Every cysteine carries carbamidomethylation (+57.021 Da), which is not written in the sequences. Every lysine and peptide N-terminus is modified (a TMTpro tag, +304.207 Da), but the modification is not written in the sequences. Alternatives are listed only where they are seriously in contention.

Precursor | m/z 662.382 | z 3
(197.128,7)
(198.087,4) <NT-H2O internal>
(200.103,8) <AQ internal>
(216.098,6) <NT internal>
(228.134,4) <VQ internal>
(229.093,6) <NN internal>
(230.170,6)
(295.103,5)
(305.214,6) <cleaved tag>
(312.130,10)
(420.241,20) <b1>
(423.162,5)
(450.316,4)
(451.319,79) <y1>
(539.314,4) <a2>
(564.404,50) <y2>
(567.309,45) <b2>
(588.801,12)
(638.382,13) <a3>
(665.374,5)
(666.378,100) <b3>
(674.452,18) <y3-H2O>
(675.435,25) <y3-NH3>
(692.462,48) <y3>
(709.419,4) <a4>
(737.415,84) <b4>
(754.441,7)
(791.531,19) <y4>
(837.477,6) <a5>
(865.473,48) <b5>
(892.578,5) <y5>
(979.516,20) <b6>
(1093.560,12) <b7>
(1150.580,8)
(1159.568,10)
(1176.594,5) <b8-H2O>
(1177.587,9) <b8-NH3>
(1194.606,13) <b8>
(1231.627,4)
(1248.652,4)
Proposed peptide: DFVAQNNTVQIK
Posterior probability: 0.99
Competing matches: -
PTMs: only the fixed ones | Elemental formula: C76[13C]14H147N19[15N]4O26 | Calculated mass: 1984.1239 Da | Explained intensity: 88% | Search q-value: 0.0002 | Source protein: Protein VAC14 homolog (Vac14, Q80W92) | Taxon: Rattus norvegicus | Residues the ladder does not order: none

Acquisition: The sample originates from Rattus norvegicus. The enzyme used for digestion was trypsin. Spectra from Q Exactive HF.